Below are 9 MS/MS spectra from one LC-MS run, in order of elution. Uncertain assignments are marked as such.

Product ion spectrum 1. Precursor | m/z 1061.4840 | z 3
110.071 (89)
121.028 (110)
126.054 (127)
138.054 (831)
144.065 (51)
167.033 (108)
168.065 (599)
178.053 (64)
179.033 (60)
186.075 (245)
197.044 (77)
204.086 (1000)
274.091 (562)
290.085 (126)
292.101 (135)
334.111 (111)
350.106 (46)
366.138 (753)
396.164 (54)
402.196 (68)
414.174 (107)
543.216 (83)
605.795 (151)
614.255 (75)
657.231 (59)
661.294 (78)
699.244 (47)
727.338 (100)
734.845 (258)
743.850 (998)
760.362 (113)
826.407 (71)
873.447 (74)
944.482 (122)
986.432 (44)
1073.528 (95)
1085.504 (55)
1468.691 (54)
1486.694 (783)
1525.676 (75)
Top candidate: unknown

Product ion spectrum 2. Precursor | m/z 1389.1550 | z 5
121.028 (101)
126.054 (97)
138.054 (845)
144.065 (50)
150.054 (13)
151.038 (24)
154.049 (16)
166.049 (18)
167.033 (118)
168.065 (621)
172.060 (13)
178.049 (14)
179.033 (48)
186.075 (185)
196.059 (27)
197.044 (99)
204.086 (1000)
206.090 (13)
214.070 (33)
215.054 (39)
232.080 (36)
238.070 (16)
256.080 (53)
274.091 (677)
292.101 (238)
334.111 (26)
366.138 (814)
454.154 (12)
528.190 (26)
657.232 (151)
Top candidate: none found

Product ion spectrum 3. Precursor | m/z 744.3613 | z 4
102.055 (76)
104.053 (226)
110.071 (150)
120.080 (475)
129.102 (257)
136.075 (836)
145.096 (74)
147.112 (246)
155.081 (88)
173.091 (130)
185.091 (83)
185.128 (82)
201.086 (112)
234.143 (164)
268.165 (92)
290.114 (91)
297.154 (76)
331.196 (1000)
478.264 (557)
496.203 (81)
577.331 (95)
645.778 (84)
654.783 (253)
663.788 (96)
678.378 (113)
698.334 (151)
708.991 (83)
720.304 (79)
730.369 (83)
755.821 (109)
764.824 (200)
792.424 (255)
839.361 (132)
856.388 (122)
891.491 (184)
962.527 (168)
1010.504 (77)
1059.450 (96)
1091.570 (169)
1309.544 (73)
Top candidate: [-17.0265]-QYDVHNVYGYSM[+15.9949]AIATAEAVNTVFPSK
Estimated confidence: 90%
Formula: C134H196N32O43S | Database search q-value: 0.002
Annotation: 331.196 y3, 136.075 imm. Y, 478.264 y4, 120.080 imm. F, 129.102 y1-H2O, 792.424 y7, 147.112 y1, 104.053 imm. M, 891.491 y8, 1091.570 y10, 962.527 y9, 234.143 y2, 110.071 imm. H, 839.361 b7, 173.091 int AT, 678.378 y6, 201.086 int AE, 1059.450 b9, 577.331 y5, 155.081 int AT-H2O, 185.091 int PS, 185.128 int AI, 102.055 imm. E, 145.096 int AT-CO, 1309.544 b11

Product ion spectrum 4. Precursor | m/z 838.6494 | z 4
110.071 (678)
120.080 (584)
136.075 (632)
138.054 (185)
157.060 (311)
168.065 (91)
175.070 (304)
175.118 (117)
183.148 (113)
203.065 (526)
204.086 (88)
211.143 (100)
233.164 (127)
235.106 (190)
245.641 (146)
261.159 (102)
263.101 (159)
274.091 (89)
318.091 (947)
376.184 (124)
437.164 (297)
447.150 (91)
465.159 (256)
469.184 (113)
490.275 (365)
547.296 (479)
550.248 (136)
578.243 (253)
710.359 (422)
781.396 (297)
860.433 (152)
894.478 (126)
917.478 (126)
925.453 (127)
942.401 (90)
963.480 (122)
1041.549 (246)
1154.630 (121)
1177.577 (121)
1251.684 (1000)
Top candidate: SDDFLLGNHGYDNALAEMHPIFLAYGPAFR
Estimated confidence: 90%
Formula: C154H219N39O44S | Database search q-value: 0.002
Annotation: 1251.684 y11, 318.091 b3, 110.071 imm. H, 136.075 imm. Y, 120.080 imm. F, 203.065 b2, 547.296 y5, 710.359 y6, 490.275 y4, 175.070 a2, 437.164 a4, 781.396 y7, 465.159 b4, 578.243 b5, 1041.549 y9, 235.106 int AY, 263.101 int DF, 860.433 y15++, 245.641 y4++, 550.248 a5, 925.453 y25+++, 233.164 int FL-CO, 894.478 y8, 376.184 int DFL, 1154.630 y10, 175.118 y1, 183.148 int PI-CO, 469.184 int AEMH, 261.159 int FL, 211.143 int PI, 447.150 b4-H2O

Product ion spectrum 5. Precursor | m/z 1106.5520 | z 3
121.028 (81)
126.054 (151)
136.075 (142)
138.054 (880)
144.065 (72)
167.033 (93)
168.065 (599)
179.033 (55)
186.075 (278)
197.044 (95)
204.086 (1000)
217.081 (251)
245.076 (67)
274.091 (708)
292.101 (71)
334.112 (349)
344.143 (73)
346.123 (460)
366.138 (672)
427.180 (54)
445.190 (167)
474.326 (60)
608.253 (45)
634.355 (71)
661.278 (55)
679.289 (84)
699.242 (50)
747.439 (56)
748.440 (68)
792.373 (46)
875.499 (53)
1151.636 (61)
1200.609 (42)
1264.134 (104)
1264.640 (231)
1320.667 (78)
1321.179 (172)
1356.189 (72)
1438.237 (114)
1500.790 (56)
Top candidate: TDEVYALGAFDGLHTVEGQYYLQIC[+57.0215]TLLK
Estimated confidence: 90%
Formula: C151H229N35O47S | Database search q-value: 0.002
Annotation: 346.123 b3, 217.081 b2, 445.190 b4, 136.075 imm. Y, 679.289 b6, 344.143 int DEV, 634.355 y5, 1151.636 y9, 474.326 y4, 747.439 y6, 661.278 b6-H2O, 427.180 b4-H2O, 875.499 y7, 792.373 b7, 608.253 b5

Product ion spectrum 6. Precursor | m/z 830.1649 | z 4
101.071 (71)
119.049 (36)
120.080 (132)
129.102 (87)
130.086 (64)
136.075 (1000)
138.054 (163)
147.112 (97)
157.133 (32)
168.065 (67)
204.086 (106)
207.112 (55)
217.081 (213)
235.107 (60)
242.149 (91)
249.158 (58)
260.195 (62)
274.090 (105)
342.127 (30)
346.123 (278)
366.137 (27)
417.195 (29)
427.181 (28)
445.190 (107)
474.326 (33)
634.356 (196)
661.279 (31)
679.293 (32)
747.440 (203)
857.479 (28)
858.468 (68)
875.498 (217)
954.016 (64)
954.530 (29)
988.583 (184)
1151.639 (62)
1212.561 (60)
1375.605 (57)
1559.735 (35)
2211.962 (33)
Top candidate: TDEVYALGAFDGLHTVEGQYYLQIC[+57.0215]TLLK
Estimated confidence: 90%
Formula: C151H229N35O47S | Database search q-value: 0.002
Annotation: 136.075 imm. Y, 346.123 b3, 875.498 y7, 217.081 b2, 747.440 y6, 634.356 y5, 988.583 y8, 120.080 imm. F, 445.190 b4, 147.112 y1, 242.149 int LQ, 129.102 y1-H2O, 101.071 imm. Q, 858.468 y7-NH3, 130.086 y1-NH3, 1151.639 y9, 260.195 y2, 235.107 int YA, 207.112 int YA-CO, 474.326 y4, 679.293 b6, 661.279 b6-H2O, 417.195 a4, 427.181 b4-H2O, 857.479 y7-H2O

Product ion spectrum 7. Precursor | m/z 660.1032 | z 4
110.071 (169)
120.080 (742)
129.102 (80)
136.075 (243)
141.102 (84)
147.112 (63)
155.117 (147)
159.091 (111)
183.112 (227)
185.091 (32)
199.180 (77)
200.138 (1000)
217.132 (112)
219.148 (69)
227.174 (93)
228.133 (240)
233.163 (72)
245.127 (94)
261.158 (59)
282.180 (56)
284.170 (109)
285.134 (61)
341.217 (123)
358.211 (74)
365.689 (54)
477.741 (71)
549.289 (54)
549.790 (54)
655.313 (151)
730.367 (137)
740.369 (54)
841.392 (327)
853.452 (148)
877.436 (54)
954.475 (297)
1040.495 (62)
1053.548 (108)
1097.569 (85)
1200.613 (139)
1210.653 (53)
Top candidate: NLLIFHVDQPFLFVLWDQQHK
Estimated confidence: 90%
Formula: C128H185N31O30 | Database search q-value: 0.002
Annotation: 200.138 a2, 120.080 imm. F, 841.392 y6, 954.475 y7, 228.133 b2, 110.071 imm. H, 655.313 y5, 1200.613 y9, 341.217 b3, 217.132 int PF-CO, 159.091 imm. W, 284.170 y2, 1053.548 y8, 245.127 int PF, 227.174 int LL, 129.102 y1-H2O, 199.180 int LL-CO, 358.211 int PFL, 233.163 int IF-CO, 477.741 y7++, 147.112 y1, 285.134 int FH, 261.158 int IF

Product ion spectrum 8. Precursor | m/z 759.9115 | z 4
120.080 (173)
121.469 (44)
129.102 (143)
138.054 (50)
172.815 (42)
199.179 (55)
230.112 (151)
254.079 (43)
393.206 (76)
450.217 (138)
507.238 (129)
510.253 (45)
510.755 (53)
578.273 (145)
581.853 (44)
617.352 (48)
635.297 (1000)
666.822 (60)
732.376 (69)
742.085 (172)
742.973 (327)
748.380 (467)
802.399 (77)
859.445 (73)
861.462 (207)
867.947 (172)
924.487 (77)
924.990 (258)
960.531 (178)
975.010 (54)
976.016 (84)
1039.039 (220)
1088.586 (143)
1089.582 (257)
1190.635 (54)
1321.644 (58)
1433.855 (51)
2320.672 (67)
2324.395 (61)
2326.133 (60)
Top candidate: KPRSNMAFSPFSIASLLTQVLLGAGDSTK
Estimated confidence: 90%
Formula: C135H222N36O41S | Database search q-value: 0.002
Annotation: 635.297 y7, 748.380 y8, 1039.039 b19++, 861.462 y9, 960.531 y10, 120.080 imm. F, 867.947 b16++, 230.112 int TQ, 578.273 y6, 1088.586 y11, 129.102 y1-H2O, 450.217 y4, 507.238 y5, 802.399 b15-H2O++, 924.487 b17++, 393.206 b7++, 859.445 b16-NH3++, 732.376 b13++, 666.822 b12-H2O++, 975.010 b18++, 510.755 b9++ isotope, 510.253 b9++

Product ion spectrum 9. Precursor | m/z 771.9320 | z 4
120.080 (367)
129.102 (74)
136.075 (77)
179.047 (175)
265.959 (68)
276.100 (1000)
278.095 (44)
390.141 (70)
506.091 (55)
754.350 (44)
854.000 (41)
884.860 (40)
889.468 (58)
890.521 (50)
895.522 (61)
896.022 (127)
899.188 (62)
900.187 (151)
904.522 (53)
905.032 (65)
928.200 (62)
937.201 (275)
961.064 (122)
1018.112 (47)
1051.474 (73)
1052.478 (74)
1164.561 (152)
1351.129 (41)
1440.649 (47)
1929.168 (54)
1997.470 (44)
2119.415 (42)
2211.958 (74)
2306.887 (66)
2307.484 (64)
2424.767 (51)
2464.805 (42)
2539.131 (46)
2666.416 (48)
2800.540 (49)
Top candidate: ANRPFLVLIREVALNTIIFMGRVANPC[+57.0215]
Estimated confidence: 90%
Formula: C139H230N40O35S2 | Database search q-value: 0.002
Annotation: 276.100 y2, 120.080 imm. F, 937.201 b25+++, 179.047 y1, 1164.561 y10, 896.022 b16-H2O++ isotope, 961.064 b17++, 1052.478 y9 isotope, 1051.474 y9, 390.141 y3, 899.188 b24+++, 895.522 b16-H2O++, 904.522 b16++, 854.000 b15++

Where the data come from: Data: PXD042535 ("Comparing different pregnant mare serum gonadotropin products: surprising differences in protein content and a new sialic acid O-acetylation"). The material is from Equus caballus. Conditions of this sample: material: pregnant mare serum gonadotropin product; product: company B. Digestion enzyme: trypsin. Measurements were performed with Q Exactive as the instrument.